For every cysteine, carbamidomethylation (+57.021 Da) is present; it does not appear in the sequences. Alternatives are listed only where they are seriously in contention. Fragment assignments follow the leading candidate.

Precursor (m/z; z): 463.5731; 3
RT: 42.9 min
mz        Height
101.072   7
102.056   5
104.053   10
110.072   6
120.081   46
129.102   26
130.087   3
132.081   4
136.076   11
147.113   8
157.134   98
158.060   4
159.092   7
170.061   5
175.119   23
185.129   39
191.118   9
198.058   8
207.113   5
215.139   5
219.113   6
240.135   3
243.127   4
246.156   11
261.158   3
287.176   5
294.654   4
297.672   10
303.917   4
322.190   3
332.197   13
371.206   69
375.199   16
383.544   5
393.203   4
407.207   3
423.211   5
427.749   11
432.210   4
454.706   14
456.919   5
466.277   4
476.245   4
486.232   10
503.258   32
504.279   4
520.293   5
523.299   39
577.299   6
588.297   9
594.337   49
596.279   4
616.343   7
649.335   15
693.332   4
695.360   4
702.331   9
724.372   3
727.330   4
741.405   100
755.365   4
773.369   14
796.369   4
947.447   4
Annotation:
y1	175.119
y2	246.156
y3	375.199
y4	503.258
y5	616.343
b6	702.331
b7	773.369
y4-NH3	486.232
y4-H2O 2+	243.127
b7-H2O	755.365
imm(Q)	101.072
imm(E)	102.056
Best hit: KLEESDALQEAR
Probability correct: 0.99
Competing matches: none in contention
Modified residues: none
Precursor mass error: +2.3 ppm
Explained intensity: 16%
Protein match: Mitochondrial import inner membrane translocase subunit TIM44 (Timm44, O35857)
Location: 90-101
Organism: Mus musculus
Order not fixed by the main ion series: K1-D6
Probable second peptide in the scan: MM[Oxidation]EIMTR, 2+, precursor 464.21. Ions: y3 407.207, y4 520.293, y5 649.335, y6 796.369

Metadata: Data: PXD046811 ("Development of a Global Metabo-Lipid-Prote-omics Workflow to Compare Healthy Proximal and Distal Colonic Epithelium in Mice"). Organism(s): Mus musculus. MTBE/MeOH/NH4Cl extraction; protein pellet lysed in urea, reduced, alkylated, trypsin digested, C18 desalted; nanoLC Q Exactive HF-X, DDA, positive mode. Experimental condition: genotype: wild type; health: healthy. The proteins had been digested by trypsin. The measurements used Q Exactive HF-X as the mass spectrometer and HCD for fragmentation.